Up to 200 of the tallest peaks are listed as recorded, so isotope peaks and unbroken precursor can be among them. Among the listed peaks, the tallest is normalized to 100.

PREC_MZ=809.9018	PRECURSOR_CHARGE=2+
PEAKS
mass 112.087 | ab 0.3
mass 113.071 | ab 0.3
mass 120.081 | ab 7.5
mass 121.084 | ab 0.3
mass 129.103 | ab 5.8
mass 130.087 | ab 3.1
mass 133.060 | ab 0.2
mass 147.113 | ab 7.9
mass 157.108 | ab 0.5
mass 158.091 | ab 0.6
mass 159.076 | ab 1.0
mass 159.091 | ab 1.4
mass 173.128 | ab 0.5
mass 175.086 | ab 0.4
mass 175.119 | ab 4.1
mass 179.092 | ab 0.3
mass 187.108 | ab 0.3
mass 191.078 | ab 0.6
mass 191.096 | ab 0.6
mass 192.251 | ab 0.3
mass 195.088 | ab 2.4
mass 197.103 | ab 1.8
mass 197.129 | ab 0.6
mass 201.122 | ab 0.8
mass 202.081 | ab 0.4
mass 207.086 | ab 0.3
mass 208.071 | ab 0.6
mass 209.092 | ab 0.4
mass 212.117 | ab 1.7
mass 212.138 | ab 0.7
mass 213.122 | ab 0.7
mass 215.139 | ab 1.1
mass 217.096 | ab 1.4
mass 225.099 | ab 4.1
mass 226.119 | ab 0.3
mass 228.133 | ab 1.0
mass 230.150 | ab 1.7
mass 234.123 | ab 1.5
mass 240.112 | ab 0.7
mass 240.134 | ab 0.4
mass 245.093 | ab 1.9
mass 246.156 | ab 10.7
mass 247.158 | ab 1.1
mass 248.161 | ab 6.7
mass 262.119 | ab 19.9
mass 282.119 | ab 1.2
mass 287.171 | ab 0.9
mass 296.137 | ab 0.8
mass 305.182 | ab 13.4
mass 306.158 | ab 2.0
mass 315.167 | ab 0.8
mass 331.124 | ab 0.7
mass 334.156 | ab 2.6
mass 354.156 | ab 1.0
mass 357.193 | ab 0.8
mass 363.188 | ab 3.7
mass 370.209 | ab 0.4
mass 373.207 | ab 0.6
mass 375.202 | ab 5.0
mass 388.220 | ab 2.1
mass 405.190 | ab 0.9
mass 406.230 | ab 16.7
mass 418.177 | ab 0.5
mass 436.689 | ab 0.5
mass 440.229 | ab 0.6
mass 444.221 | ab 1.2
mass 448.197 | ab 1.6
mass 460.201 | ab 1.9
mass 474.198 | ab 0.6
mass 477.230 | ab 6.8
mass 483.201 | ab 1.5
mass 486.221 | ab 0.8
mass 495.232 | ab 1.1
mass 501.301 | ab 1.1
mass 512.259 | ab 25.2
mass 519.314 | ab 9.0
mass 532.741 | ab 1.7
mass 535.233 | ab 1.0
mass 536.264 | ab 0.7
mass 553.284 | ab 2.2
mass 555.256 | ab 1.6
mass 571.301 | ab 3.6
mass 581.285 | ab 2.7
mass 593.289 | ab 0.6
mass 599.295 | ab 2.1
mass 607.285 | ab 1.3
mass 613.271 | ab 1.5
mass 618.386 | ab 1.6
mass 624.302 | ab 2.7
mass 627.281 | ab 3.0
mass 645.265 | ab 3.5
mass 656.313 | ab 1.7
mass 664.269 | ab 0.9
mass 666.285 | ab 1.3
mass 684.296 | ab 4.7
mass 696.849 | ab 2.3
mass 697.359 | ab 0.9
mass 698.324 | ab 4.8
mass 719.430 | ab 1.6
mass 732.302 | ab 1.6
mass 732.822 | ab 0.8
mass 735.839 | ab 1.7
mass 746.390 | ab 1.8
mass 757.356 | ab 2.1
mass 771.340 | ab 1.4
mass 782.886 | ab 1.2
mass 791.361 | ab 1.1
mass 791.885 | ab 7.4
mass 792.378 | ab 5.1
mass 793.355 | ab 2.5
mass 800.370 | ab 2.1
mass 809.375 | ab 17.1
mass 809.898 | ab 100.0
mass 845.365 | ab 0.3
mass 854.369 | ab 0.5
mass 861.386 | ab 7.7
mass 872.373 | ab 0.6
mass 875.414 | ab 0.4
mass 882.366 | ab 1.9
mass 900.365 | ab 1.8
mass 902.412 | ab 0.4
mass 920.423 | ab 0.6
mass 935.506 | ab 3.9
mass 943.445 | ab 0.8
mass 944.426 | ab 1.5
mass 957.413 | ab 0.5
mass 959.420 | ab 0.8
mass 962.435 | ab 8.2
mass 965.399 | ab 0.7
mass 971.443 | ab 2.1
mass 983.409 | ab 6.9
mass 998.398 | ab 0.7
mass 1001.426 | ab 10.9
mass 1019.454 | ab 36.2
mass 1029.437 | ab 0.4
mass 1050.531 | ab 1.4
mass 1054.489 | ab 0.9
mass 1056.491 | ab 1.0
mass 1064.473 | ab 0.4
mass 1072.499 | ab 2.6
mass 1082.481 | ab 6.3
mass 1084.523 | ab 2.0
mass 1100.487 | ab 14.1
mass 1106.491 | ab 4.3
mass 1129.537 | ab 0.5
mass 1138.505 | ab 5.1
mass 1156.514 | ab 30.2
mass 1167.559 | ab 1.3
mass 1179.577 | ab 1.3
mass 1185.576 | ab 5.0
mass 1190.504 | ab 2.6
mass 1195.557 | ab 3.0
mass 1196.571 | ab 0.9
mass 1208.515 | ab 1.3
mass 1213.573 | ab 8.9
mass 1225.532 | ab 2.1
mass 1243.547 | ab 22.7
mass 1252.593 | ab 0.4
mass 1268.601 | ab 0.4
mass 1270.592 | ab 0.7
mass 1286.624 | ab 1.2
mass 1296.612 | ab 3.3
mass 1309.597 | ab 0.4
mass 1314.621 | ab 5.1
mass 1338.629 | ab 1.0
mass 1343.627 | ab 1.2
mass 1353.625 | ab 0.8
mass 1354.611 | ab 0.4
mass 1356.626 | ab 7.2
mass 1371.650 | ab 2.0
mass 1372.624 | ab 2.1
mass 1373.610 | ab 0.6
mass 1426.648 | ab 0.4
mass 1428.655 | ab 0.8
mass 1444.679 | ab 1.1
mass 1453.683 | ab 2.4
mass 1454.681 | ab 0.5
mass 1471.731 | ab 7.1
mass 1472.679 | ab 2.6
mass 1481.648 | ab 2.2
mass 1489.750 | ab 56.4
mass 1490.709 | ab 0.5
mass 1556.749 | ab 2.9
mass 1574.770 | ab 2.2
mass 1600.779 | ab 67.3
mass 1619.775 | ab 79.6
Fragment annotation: 147.113 -> y1; 248.161 -> y2; 305.182 -> y3; 406.230 -> y4; 519.314 -> y5; 618.386 -> y6; 719.430 -> y7; 935.506 -> y9; 1050.531 -> y10; 1179.577 -> y11; 696.849 -> y13²⁺; 1489.750 -> y14; 440.229 -> b4; 684.296 -> b6; 900.365 -> b8; 1001.426 -> b9; 1100.487 -> b10; 1213.573 -> b11; 607.285 -> b11²⁺; 1314.621 -> b12; 1371.650 -> b13; 1472.679 -> b14; 129.103 -> y1-H2O; 130.087 -> y1-NH3; 230.150 -> y2-H2O; 287.171 -> y3-H2O; 388.220 -> y4-H2O; 501.301 -> y5-H2O; 581.285 -> y11-H2O²⁺; 1471.731 -> y14-H2O; 209.092 -> b2-H2O; 666.285 -> b6-H2O; 882.366 -> b8-H2O; 983.409 -> b9-H2O; 1082.481 -> b10-H2O; 1195.557 -> b11-H2O; 1296.612 -> b12-H2O; 1353.625 -> b13-H2O; 1354.611 -> b13-NH3; 872.373 -> a8; 1072.499 -> a10; 1185.576 -> a11; 1286.624 -> a12; 809.898 -> precursor²⁺; 373.207 -> int(LTGT); 555.256 -> int(PGRED); 112.087 -> imm(R-NH3)
Best match: EPGREDSETVLTGTK (prob. 0.99)
Elemental formula: C66H111N19O28 | Intensity explained: 39% | Backbone bonds with an ion: 12 of 14 | Species: Streptomyces rimosus | Residues the ladder does not order: G3-R4, S7-E8

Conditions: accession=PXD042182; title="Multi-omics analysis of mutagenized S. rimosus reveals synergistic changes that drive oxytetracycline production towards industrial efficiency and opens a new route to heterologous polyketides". Derived from Streptomyces rimosus subsp. rimosus. Sample conditions: material: cells. The peptides come from proteins digested with trypsin. Instrument = Q Exactive HF. Fragments with a clear isotope pattern were recalculated as singly charged ions.